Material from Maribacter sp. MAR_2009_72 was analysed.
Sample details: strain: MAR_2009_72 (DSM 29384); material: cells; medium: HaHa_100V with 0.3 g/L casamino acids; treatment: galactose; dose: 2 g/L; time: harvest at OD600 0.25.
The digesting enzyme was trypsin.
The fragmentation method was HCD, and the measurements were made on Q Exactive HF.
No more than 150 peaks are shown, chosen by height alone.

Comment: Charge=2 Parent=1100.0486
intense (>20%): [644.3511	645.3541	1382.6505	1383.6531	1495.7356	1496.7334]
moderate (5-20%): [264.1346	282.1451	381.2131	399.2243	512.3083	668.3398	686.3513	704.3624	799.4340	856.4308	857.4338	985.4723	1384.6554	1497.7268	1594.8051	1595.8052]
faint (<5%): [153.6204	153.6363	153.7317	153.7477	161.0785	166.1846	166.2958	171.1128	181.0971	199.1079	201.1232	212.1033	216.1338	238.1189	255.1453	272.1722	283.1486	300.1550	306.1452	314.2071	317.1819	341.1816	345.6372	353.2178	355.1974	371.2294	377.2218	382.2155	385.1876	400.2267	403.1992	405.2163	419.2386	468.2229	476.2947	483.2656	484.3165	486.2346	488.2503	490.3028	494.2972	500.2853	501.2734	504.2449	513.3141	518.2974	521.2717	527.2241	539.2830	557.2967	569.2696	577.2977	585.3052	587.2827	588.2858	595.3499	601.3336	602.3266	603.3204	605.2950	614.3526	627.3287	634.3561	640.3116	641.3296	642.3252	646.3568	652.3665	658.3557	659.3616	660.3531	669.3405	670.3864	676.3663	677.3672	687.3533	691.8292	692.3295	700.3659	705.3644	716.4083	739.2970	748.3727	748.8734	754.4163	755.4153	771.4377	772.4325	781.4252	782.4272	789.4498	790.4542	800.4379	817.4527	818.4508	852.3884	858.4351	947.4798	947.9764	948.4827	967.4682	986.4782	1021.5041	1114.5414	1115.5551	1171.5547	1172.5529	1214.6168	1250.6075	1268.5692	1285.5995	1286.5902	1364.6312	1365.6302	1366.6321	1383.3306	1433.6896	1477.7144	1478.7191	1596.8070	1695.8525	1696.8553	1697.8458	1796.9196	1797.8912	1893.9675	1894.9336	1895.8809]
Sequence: TGFPTTVLPNWEPDPGAFPR
Match confidence: firm, 99%
Competing matches: -
Calculated monoisotopic mass: 2198.0797 Da | Bonds covered: 13 of 19 | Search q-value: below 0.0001 | Precursor neutral mass: 2198.083 Da
Peak annotations:
| m/z | ion |
|---|---|
| 644.3511 | y6+ |
| 1382.6505 | y12+ |
| 1383.6531 | y12+ isotope |
| 1495.7356 | y13+ |
| 645.3541 | y6+ isotope |
| 1496.7334 | y13+ isotope |
| 1384.6554 | y12+ 2nd isotope |
| 856.4308 | y8+ |
| 399.2243 | PTTV internal |
| 282.1451 | PTT-H2O internal |
| 686.3513 | b7-H2O+ |
| 799.4340 | b8-H2O+ |
| 1594.8051 | y14+ |
| 1497.7268 | y13+ 2nd isotope |
| 512.3083 | PTTVL internal |
| 985.4723 | y9+ |
| 1595.8052 | y14+ isotope |
| 857.4338 | y8+ isotope |
| 704.3624 | b7+ |
| 272.1722 | y2+ |
| 587.2827 | b6-H2O+ |
| 300.1550 | PTT internal |
| 789.4498 | a8+ |
| 1285.5995 | y11+ |
| 199.1079 | PT internal |
| 817.4527 | b8+ |
| 1171.5547 | y10+ |
| 676.3663 | a7+ |
| 1695.8525 | y15+ |
| 419.2386 | y3+ |
| 306.1452 | b3+ |
| 181.0971 | PT-H2O internal |
| 527.2241 | PNWE internal |
| 986.4782 | y9+ isotope |
| 1696.8553 | y15+ isotope |
| 687.3533 | b7-H2O+ isotope |
| 800.4379 | b8-H2O+ isotope |
| 1365.6302 | y12-NH3+ |
| 605.2950 | b6+ |
| 646.3568 | y6+ 2nd isotope |
| 486.2346 | b5-H2O+ |
| 1172.5529 | y10+ isotope |
| 1893.9675 | y17+ |
| 748.3727 | y13++ |
| 691.8292 | y12++ |
| 171.1128 | PT-CO internal |
| 705.3644 | b7+ isotope |
| 1596.8070 | y14+ 2nd isotope |
| 818.4508 | b8+ isotope |
| 400.2267 | PTTV internal isotope |
| 403.1992 | b4+ |
| 947.9764 | y17++ isotope |
| 201.1232 | TV internal |
| 627.3287 | y6-NH3+ |
| 1366.6321 | y12-NH3+ isotope |
| 947.4798 | y17++ |
| 1478.7191 | y13-NH3+ |
| 504.2449 | b5+ |
| 790.4542 | a8+ isotope |
| 692.3295 | y12++ isotope |
| 1477.7144 | y13-H2O+ |
| 513.3141 | PTTVL internal isotope |
| 255.1453 | y2-NH3+ |
| 283.1486 | PTT-H2O internal isotope |
| 1364.6312 | y12-H2O+ |
| 948.4827 | y17++ 2nd isotope |
| 212.1033 | PN internal |
| 1214.6168 | b11+ |
| 1268.5692 | y11-NH3+ |
| 588.2858 | b6-H2O+ isotope |
| 748.8734 | y13++ isotope |
| 677.3672 | a7+ isotope |
| 577.2977 | a6+ |
| 1697.8458 | y15+ 2nd isotope |
| 385.1876 | b4-H2O+ |
| 314.2071 | TVL internal |
| 967.4682 | y9-H2O+ |
| 858.4351 | y8+ 2nd isotope |